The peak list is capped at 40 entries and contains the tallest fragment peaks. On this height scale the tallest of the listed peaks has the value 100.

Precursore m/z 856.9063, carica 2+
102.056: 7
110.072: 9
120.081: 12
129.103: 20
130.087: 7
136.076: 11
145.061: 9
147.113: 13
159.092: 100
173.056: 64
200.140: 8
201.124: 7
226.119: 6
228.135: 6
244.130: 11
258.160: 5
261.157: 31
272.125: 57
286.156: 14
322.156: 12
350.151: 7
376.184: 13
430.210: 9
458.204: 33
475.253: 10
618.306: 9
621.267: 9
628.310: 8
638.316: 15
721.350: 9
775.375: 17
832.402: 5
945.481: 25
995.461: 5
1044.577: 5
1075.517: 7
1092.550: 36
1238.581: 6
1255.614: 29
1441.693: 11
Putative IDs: {"(+43.01)-EVWYFGLHYVDNK": 0.99}
PTMs: carbamylation on the N-terminus
Elemental formula: C82H109N19O22
Calculated monoisotopic mass: 1711.7995 Da
Precursor error: -0.8 ppm
Protein: Ezrin (EZR, P15311)
Order not shown by the fragments: G6-L7
Ions assigned: 102.056 [E immonium]; 110.072 [H immonium]; 120.081 [F immonium]; 129.103 [y1-H2O]; 130.087 [y1-NH3]; 136.076 [Y immonium]; 145.061 [a1]; 147.113 [y1]; 159.092 [W immonium]; 173.056 [b1]; 244.130 [a2]; 258.160 [int VW-CO]; 261.157 [y2]; 272.125 [b2]; 286.156 [int VW]; 322.156 [int WY-CO]; 350.151 [int WY]; 376.184 [y3]; 430.210 [a3]; 458.204 [b3]; 475.253 [y4]; 621.267 [b4]; 628.310 [y10++]; 638.316 [y5]; 721.350 [y11++]; 775.375 [y6]; 945.481 [y8]; 1092.550 [y9]; 1255.614 [y10]; 1441.693 [y11]

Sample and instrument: Taxonomy: Homo sapiens. The sample: material: bladder tissue; method: LC-MS/MS, Q Exactive HF. Peptides were produced with trypsin as the protease. Fragmentation: HCD.